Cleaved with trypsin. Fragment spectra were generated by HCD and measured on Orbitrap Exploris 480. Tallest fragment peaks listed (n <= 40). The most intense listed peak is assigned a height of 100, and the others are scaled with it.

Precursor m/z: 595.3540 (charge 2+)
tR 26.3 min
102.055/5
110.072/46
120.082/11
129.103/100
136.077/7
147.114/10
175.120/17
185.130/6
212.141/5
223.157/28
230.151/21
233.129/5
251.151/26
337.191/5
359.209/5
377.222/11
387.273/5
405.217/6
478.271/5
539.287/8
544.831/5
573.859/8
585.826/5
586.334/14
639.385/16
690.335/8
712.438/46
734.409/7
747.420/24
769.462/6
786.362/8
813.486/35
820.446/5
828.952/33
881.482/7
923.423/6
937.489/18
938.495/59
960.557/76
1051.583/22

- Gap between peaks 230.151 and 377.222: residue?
  gap=147.071; residue=phenylalanine (F); residue mass=147.068

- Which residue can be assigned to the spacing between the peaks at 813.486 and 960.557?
  Subtraction gives 147.071, which matches the residue mass of phenylalanine (F) (147.068).

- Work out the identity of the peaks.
    960.557 y8
  712.438 y6
  813.486 y7
  230.151 b2
  175.120 y1
  120.082 imm. F
  377.222 b3
  359.209 b3-H2O
  212.141 b2-H2O
  544.831 y9++
  387.273 y3
  478.271 b4

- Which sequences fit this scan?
  TKFTPLDLVR (confidence 99%)

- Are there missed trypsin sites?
  Uncut after K2; total 1.

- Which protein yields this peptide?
  DNA polymerase I (polA, A0A8S0WPX1), residues 542 to 551.